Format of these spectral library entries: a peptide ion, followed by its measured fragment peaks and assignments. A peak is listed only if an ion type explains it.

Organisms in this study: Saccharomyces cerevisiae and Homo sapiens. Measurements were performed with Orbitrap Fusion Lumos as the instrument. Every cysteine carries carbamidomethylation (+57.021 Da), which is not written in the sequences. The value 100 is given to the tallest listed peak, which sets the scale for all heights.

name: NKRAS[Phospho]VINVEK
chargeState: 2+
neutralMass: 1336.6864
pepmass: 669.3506
x=129.102 y=6 <y1-H2O>
x=130.086 y=2 <y1-NH3>
x=147.112 y=7 <y1>
x=214.118 y=1 <internal NV>
x=258.144 y=5 <y2-H2O>
x=276.155 y=7 <y2>
x=375.224 y=4 <y3>
x=433.253 y=3 <b8-H3PO4(2+)>
x=470.283 y=1 <b4>
x=482.242 y=4 <b8(2+)>
x=482.788 y=4 <b9-H3PO4(2+)>
x=489.266 y=5 <y4>
x=531.776 y=3 <b9(2+)>
x=539.305 y=2 <b5-H3PO4>
x=547.309 y=3 <b10-H3PO4(2+)>
x=596.298 y=3 <b10(2+)>
x=602.352 y=2 <y5>
x=620.361 y=100 <prec-H3PO4(2+)>
x=638.372 y=3 <b6-H3PO4>
x=660.346 y=3 <prec-H2O(2+)>
x=660.839 y=8 <prec-NH3(2+)>
x=701.418 y=2 <y6>
x=751.456 y=4 <b7-H3PO4>
x=849.432 y=4 <b7>
x=865.498 y=4 <b8-H3PO4>
x=963.473 y=3 <b8>
x=964.568 y=5 <b9-H3PO4>
x=1062.542 y=4 <b9>
x=1093.609 y=7 <b10-H3PO4>
x=1191.585 y=4 <b10>
Confidence: high, 98%

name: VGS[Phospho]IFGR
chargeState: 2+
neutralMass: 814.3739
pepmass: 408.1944
x=120.080 y=2 <immonium F>
x=129.102 y=4 <a2>
x=157.097 y=6 <b2>
x=158.092 y=2 <y1-NH3>
x=175.118 y=3 <y1>
x=226.117 y=4 <b3-H3PO4>
x=232.140 y=6 <y2>
x=309.670 y=16 <y6-H3PO4(2+)>
x=359.205 y=6 <prec-H3PO4(2+)>
x=379.208 y=38 <y3>
x=492.290 y=6 <y4>
x=561.312 y=24 <y5-H3PO4>
x=618.334 y=100 <y6-H3PO4>
Confidence: high, 99%

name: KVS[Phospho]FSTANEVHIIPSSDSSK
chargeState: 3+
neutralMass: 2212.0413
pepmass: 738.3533
x=223.155 y=3 <internal HI-CO>
x=228.170 y=11 <b2>
x=234.144 y=6 <y2>
x=237.134 y=4 <internal VH>
x=251.150 y=5 <internal HI>
x=297.191 y=6 <b3-H3PO4>
x=321.176 y=15 <y3>
x=364.234 y=3 <internal HII>
x=387.151 y=6 <internal PSSD>
x=444.259 y=3 <b4-H3PO4>
x=522.723 y=4 <b9(2+)>
x=523.231 y=4 <y5>
x=535.777 y=22 <y10(2+)>
x=585.311 y=7 <y11(2+)>
x=591.799 y=24 <b11-H3PO4(2+)>
x=610.267 y=5 <y6>
x=640.786 y=32 <b11(2+)>
x=648.339 y=15 <b12-H3PO4(2+)>
x=689.309 y=7 <y7-H2O>
x=697.327 y=12 <b12(2+)>
x=704.882 y=8 <b13-H3PO4(2+)>
x=705.383 y=8 <b13-H3PO4(2+) iso1>
x=705.693 y=100 <prec-H3PO4(3+)>
x=707.318 y=98 <y7>
x=732.348 y=5 <prec-H2O(3+)>
x=732.677 y=12 <prec-NH3(3+)>
x=742.371 y=3 <y14(2+)>
x=753.869 y=11 <b13(2+)>
x=792.894 y=5 <y15(2+)>
x=793.398 y=7 <b14-H2O(2+)>
x=801.348 y=3 <b7>
x=802.394 y=3 <b14(2+)>
x=817.420 y=3 <b8-H3PO4>
x=820.402 y=61 <y8>
x=836.410 y=11 <y16(2+)>
x=897.949 y=3 <b17-H3PO4(2+)>
x=909.945 y=11 <y17(2+)>
x=915.394 y=4 <b8>
x=933.486 y=36 <y9>
x=944.456 y=25 <y18-H3PO4(2+)>
x=993.443 y=4 <y18(2+)>
x=993.986 y=12 <y19-H3PO4(2+)>
x=1044.437 y=10 <b9>
x=1045.529 y=21 <b10-H3PO4>
x=1070.545 y=26 <y10>
x=1143.505 y=17 <b10>
x=1169.613 y=5 <y11>
x=1182.592 y=7 <b11-H3PO4>
x=1408.757 y=3 <b13-H3PO4>
Confidence: high, 98%